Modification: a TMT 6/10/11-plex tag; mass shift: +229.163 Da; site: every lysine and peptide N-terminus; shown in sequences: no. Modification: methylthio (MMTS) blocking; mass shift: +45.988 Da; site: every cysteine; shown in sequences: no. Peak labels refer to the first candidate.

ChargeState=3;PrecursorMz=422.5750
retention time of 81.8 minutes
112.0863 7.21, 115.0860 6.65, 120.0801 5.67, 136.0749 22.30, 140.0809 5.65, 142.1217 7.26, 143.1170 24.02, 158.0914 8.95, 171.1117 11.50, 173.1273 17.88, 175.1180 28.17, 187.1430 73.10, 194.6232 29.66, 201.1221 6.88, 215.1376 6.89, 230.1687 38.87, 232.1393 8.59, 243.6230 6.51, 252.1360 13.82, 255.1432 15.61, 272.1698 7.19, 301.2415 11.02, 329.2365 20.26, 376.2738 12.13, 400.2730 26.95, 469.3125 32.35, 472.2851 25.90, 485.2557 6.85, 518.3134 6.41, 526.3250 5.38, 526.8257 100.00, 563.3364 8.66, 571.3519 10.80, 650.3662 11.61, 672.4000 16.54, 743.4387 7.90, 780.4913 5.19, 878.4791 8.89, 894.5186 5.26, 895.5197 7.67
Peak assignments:
mz,ion
175.12,y1
194.62,y3 2+
252.14,y4 2+
329.24,b1
400.27,b2
563.34,b3
650.37,b4
878.48,b6
158.09,y1-NH3
485.26,y4-H2O
243.62,y4-NH3 2+
301.24,a1
112.09,immonium R-NH3
136.07,immonium Y
230.17,cleaved tag
Best candidate: VAYSLDGRR, 0.99
Monoisotopic mass: 1264.7091 Da
Precursor mass error: -4.7 ppm
Matched intensity: 37%
Bond coverage: 7 of 8
Protein: Lactadherin (Mfge8, P70490)
Position in protein: 201-209
Organism: Rattus norvegicus
Observed mass: 1264.703 Da
Order not shown by the fragments: G7-R8

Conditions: The study's record names Mus musculus and Rattus norvegicus. The digestion used trypsin. Instrument used: Q Exactive HF.